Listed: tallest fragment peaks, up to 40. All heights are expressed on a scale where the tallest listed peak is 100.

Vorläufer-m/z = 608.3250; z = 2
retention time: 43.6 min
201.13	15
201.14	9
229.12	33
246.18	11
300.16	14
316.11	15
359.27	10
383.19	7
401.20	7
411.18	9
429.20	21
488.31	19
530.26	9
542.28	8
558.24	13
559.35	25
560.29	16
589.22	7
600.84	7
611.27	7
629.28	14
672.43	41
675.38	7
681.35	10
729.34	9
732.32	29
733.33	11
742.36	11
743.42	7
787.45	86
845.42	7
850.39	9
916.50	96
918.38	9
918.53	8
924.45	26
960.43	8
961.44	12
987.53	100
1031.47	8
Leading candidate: DLAEDLAEIVK, 99%
Error: -3.3 ppm
Intensity explained: 65%
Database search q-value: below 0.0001
Measured neutral mass: 1214.635 Da
Order not shown by the fragments: D1-L2, V10-K11
Matched peaks: 201.13: a2; 229.12: b2; 246.18: y2; 300.16: b3; 316.11: int(AED); 359.27: y3; 401.20: a4; 411.18: b4-18; 429.20: b4; 488.31: y4; 559.35: y5; 672.43: y6; 787.45: y7; 916.50: y8; 987.53: y9

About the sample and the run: The sample was obtained from Flavobacterium sp. F52. Recorded for this sample: strain: DSM2064 (UW101); material: whole cells; medium: minimal A medium with xyloglucan. The proteins underwent trypsin digestion. Mass spectrometer: Orbitrap Fusion.